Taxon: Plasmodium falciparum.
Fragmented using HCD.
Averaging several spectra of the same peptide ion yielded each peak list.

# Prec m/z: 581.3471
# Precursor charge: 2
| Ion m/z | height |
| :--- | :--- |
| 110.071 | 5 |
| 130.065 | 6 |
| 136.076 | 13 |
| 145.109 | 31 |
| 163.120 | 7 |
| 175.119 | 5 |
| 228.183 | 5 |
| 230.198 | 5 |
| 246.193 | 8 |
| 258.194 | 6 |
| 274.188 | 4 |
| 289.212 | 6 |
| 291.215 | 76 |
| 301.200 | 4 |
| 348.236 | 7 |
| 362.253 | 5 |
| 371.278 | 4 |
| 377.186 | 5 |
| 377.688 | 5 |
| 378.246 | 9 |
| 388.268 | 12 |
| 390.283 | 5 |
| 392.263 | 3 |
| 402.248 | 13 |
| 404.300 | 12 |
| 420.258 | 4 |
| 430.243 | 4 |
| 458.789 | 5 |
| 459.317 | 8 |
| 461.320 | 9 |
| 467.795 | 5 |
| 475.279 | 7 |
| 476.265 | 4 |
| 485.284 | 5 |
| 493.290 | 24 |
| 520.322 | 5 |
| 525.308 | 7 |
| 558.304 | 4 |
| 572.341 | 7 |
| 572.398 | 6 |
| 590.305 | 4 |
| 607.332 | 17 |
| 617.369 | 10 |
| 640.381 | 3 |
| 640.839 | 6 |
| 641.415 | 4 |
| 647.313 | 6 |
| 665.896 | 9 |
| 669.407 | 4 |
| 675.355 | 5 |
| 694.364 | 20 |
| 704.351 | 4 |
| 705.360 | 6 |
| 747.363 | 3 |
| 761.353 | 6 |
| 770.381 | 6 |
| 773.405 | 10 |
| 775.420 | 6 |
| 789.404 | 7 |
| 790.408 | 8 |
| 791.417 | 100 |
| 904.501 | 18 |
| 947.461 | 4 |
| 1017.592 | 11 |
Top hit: [iTRAQ4plex]-LLPSNW[Oxidation]K[iTRAQ4plex], probability 99%
Calculated mass: 1160.6797 Da
Cleavages seen: 6 of 6
Stretches of unproven order: none
Ions assigned:
291.215,y1+
493.290,y2+
607.332,y3+
694.364,y4+
791.417,y5+
904.501,y6+
258.194,b1+
371.278,b2+
669.407,b5+
274.188,y1-NH3+
475.279,y2-H2O+
476.265,y2-NH3+
590.305,y3-NH3+
773.405,y5-H2O+
230.198,a1+
641.415,a5+
572.341,p-H2O++
145.109,tag ion